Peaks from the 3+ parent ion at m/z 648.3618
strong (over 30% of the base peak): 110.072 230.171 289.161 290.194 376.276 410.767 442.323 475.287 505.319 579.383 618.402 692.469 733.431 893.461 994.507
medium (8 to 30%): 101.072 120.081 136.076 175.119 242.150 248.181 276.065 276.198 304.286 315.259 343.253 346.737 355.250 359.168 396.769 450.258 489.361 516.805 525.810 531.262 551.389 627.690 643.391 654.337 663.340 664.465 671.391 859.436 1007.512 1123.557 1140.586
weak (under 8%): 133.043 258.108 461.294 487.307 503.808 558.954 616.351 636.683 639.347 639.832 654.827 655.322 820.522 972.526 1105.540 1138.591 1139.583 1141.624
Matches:
* [TMT6plex]-IVHLQETC[Carbamidomethyl]DLEK[TMT6plex] (prob. 99%)
Modified residues: a TMT 6/10/11-plex tag on the N-terminus, carbamidomethylation on C8 and a TMT 6/10/11-plex tag on K12
Molecular formula: C79[13C]8H145N19[15N]2O26S
Theoretical neutral mass: 1942.0599 Da
Precursor error: +1.9 ppm
Matched intensity: 75%
Order not fixed by the main ion series: none
Ion assignments:
imm(Q) 101.072
imm(H) 110.072
imm(C(cam)) 133.043
cleaved tag 230.171
internal LQ 242.150
internal QE 258.108
internal C[Carbamidomethyl]D 276.065
b3++ 290.194
a1 315.259
b1 343.253
b4++ 346.737
y1 376.276
b5++ 410.767
b2 442.323
b6++ 475.287
y2-H2O 487.307
y2 505.319
b7-H2O++ 516.805
b7++ 525.810
a3 551.389
b3 579.383
y3 618.402
b9-H2O++ 654.337
b9-NH3++ 654.827
b9++ 663.340
b4 692.469
y4 733.431
b5 820.522
y5 893.461
y6 994.507
y7-H2O 1105.540
y7 1123.557

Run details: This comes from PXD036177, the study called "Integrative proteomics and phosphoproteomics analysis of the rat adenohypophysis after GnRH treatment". Sampled organism(s): Rattus norvegicus. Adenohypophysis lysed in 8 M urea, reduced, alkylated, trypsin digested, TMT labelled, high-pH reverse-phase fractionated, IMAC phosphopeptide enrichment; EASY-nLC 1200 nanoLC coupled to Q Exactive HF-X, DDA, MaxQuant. The protease here was trypsin. The method of fragmentation was HCD.